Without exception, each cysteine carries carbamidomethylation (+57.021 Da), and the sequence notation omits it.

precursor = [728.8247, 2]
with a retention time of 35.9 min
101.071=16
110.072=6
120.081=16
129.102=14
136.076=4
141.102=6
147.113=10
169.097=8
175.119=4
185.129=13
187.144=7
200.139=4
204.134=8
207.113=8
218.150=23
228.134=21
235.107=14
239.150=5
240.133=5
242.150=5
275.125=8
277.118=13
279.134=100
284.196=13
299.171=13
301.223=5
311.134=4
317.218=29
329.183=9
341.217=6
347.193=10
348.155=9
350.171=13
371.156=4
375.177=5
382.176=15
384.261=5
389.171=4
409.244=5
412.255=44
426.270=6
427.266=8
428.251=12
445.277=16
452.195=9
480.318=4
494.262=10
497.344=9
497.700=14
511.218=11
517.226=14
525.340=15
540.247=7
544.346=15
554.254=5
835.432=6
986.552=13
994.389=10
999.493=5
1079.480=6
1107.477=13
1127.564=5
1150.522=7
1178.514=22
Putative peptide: HHNQPYCGIAPY
Match probability: 99%
Could also be: none close
Mods: only the fixed ones
Share of listed intensity explained: 33%
Bond coverage: 6 of 11
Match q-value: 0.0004
Source protein: U1 small nuclear ribonucleoprotein 70 kDa (SNRNP70, P08621)
Species: Homo sapiens
Peptide ends: one end was not made by the enzyme
Peak annotations:
Imm-Q: 101.071
Imm-H: 110.072
Imm-Y: 136.076
int. GIA: 242.150
b2: 275.125
y2: 279.134
y3: 350.171
b3-H2O: 371.156
b3: 389.171
b8(2+): 497.700
b4: 517.226
b8: 994.389
a9: 1079.480
b9: 1107.477
a10: 1150.522
b10: 1178.514

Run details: Biological source: Homo sapiens. Sample details: material: tumor tissue; clinical group: adamantinomatous craniopharyngioma. Peptides were produced with trypsin as the protease. Peptides were fragmented with HCD and the spectra were recorded on Q Exactive Plus.